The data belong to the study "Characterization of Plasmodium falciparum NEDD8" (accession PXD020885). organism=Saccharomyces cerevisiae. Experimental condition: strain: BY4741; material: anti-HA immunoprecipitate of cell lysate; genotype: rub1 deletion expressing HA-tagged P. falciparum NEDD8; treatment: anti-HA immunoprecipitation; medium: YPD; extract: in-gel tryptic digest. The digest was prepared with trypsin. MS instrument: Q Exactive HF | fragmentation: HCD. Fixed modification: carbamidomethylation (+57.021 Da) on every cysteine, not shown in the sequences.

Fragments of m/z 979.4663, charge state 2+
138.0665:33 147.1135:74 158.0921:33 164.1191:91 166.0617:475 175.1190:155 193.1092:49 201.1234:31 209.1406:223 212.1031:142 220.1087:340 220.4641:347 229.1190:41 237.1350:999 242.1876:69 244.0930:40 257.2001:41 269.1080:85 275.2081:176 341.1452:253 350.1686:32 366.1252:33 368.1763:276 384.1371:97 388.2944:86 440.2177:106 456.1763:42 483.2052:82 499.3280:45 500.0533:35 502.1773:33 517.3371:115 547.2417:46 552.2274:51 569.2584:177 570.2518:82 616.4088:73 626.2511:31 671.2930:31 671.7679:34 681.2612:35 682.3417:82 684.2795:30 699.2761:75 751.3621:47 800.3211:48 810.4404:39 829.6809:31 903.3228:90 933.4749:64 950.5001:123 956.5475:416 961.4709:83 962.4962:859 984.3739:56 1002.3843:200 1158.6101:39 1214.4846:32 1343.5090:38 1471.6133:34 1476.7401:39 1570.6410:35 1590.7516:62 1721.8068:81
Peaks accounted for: y1 147.1135, int EV-28 201.1234, a2 209.1406, int PN 212.1031, int EV 229.1190, b2 237.1350, int IK 242.1876, int NE 244.0930, y2-18 257.2001, int HM 269.1080, y2 275.2081, int PNE 341.1452, b3-18 350.1686, b3 368.1763, int HMD 384.1371, y3 388.2944, int PNEV 440.2177, int DPNE 456.1763, b4 483.2052, y4-18 499.3280, y4 517.3371, b5-18 552.2274, int PNEVE 569.2584, y5 616.4088, b12(2+) 671.7679, b6-18 681.2612, int PNEVEI 682.3417, b6 699.2761, b7 800.3211, y8 956.5475, b9-18 984.3739, b9 1002.3843, y10 1158.6101, b14 1570.6410, y14 1590.7516, y15 1721.8068
Top candidate: VHMDSETSDPNEVEIKK
Conf.: 99%
Lower-ranked matches: none close
Matched intensity: 58%
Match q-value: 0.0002
Protein's organism: Saccharomyces cerevisiae
Observed mass: 1956.918 Da
Order not shown by the fragments: V1-H2, S5-E6, S8-D9, P10-E12